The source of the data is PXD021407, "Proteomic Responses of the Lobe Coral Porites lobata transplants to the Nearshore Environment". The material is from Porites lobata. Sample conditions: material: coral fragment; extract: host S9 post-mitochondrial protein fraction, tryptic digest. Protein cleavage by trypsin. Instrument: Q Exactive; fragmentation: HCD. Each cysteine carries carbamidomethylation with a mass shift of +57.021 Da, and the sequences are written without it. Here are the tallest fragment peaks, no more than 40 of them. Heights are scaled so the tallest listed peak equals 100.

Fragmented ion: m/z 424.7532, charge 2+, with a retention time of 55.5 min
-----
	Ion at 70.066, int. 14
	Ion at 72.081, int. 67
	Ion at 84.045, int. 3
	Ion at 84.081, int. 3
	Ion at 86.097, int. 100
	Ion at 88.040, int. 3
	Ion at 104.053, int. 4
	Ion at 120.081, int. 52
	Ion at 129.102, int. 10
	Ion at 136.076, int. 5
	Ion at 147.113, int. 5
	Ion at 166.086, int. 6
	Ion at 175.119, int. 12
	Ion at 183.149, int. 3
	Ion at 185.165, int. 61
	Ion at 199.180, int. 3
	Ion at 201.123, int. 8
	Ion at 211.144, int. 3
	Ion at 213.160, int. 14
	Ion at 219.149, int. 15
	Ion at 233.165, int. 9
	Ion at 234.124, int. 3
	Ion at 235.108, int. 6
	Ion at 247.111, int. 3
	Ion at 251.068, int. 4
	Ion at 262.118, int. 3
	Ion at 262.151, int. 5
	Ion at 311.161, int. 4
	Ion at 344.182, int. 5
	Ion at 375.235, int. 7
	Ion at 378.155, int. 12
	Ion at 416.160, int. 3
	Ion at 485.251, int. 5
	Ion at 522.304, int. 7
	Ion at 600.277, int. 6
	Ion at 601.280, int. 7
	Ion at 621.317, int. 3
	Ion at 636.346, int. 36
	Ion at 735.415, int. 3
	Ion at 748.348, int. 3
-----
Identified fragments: 175.119 -> y1, 262.151 -> y2, 375.235 -> y3, 522.304 -> y4, 636.346 -> y5, 735.415 -> y6, 213.160 -> b2, 185.165 -> a2, 201.123 -> internal-LS, 234.124 -> internal-NF-CO, 262.118 -> internal-NF, 72.081 -> Imm-V, 86.097 -> Imm-L/I, 120.081 -> Imm-F
Candidate: LVNFLSR
Assignment confidence: 60%
Competing matches: IVGFGLSR (35%)
More than one sequence is compatible with the scan.
Precursor neutral mass: 847.492 Da